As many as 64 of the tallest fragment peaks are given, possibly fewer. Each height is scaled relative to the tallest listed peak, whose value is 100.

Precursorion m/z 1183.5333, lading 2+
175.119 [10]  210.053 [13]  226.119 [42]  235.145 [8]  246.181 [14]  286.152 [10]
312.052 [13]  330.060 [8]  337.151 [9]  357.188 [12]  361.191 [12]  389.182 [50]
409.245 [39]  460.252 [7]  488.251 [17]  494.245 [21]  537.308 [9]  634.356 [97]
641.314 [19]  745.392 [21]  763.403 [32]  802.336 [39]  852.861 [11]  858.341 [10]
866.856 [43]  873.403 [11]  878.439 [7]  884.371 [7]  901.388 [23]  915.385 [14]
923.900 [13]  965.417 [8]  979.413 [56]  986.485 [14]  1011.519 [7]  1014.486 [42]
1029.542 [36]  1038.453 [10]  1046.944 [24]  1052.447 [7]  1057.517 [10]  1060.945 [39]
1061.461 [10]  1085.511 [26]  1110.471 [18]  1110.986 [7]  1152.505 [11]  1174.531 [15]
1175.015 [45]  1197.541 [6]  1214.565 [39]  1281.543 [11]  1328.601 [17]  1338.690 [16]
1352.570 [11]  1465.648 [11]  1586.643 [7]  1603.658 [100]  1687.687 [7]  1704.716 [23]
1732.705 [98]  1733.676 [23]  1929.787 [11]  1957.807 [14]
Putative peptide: no reliable match

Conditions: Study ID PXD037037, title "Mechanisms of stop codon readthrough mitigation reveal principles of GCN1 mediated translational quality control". The study covers Caenorhabditis elegans and Homo sapiens. Digestion protease: trypsin. The instrument was Q Exactive HF, and the fragmentation method was HCD.